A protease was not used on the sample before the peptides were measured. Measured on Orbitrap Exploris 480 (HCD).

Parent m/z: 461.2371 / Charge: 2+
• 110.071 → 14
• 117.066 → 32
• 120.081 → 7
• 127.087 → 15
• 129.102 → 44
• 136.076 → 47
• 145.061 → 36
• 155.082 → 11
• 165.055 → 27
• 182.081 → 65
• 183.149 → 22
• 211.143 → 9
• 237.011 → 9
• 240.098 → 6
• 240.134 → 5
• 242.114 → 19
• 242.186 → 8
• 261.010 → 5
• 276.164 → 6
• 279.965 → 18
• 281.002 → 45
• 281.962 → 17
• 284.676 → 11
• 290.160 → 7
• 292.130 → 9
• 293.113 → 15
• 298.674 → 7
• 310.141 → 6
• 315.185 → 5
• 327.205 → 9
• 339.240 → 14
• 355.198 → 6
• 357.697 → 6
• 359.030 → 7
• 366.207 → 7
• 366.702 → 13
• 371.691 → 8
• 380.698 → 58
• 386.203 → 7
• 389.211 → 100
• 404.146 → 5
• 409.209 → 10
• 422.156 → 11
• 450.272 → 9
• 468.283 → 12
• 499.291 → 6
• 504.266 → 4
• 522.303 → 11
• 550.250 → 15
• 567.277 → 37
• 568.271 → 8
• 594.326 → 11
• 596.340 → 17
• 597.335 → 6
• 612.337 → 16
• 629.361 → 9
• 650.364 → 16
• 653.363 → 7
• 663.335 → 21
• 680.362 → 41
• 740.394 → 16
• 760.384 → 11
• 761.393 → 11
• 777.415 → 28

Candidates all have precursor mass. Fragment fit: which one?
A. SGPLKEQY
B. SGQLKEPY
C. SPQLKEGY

It is A, SGPLKEQY. The b and y ion matches total 11 for A, 6 for B and 2 for C.

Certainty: 99%
Fragment assignments:
ion	m/z
y6++	389.211
y1	182.081
y6-NH3++	380.698
imm Y	136.076
y5	680.362
y4	567.277
b2	145.061
a2	117.066
y6	777.415
internal-PL-CO	183.149
y5-NH3	663.335
b3	242.114
internal-PLKEQ	596.340
b6	612.337
b7	740.394
internal-GP-CO	127.087
y2-NH3	293.113
y4-NH3	550.250
internal-PLK	339.240
internal-PLKE	468.283
internal-GP	155.082
y6-NH3	760.384
b6-H2O	594.326
y3-NH3	422.156
y7-NH3++	409.209
a4	327.205
y2-H2O	292.130
internal-PL	211.143
internal-LK	242.186
internal-KEQ	386.203
b4	355.198
internal-LKEQ	499.291
y2	310.141